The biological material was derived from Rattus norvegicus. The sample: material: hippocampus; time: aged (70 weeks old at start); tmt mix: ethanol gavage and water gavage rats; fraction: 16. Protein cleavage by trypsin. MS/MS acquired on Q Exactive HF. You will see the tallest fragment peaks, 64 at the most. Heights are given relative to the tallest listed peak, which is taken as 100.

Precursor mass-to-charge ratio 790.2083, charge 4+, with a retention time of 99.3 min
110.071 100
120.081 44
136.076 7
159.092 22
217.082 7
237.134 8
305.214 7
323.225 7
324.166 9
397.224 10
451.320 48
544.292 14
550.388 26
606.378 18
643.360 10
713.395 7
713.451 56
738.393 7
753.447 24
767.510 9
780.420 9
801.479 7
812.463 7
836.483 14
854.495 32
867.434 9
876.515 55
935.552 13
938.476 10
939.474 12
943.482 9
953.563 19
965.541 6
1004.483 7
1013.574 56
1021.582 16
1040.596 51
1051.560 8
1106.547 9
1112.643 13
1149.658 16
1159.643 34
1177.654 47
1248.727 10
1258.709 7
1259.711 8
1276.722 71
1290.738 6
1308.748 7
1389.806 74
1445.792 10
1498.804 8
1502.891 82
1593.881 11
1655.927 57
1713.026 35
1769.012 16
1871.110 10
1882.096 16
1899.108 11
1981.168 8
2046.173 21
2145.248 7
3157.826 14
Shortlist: {"(tmtpro)-TSLFTVSHVIIPLWFVHYYVK(tmtpro)": 0.99}
Molecular formula: C144[13C]14H235N29[15N]4O34
Calculated monoisotopic mass: 3156.8025 Da
Precursor error: +0.5 ppm
Intensity explained: 88%
Backbone bonds with an ion: 17 of 20
Protein's organism: Rattus norvegicus
Residues the ladder does not order: T1-L3, P12-L13
Peak identities: 110.071 imm. H | 1502.891 b11 | 1389.806 b10 | 1276.722 b9 | 1655.927 y10 | 713.451 y3 | 1013.574 y5 | 876.515 y4 | 1040.596 b7 | 451.320 y1 | 1177.654 b8 | 120.081 imm. F | 1713.026 b13 | 1159.643 b8-H2O | 854.495 b5 | 550.388 y2 | 753.447 b4 | 159.092 imm. W | 2046.173 b15 | 953.563 b6 | 606.378 b3 | 1769.012 y11 | 1149.658 a8 | 1882.096 y12 | 836.483 b5-H2O | 3157.826 parent | 544.292 PLWF internal | 1112.643 y6 | 935.552 b6-H2O | 1899.108 b14 | 397.224 PLW internal | 1871.110 a14 | 643.360 PLWFV internal | 1445.792 y8 | 1248.727 a9 | 780.420 PLWFVH internal | 324.166 VSH internal | 1981.168 y13 | 237.134 HV internal | 1259.711 y7 | 136.076 imm. Y | 2145.248 b16 | 305.214 tag ion | 1258.709 b9-H2O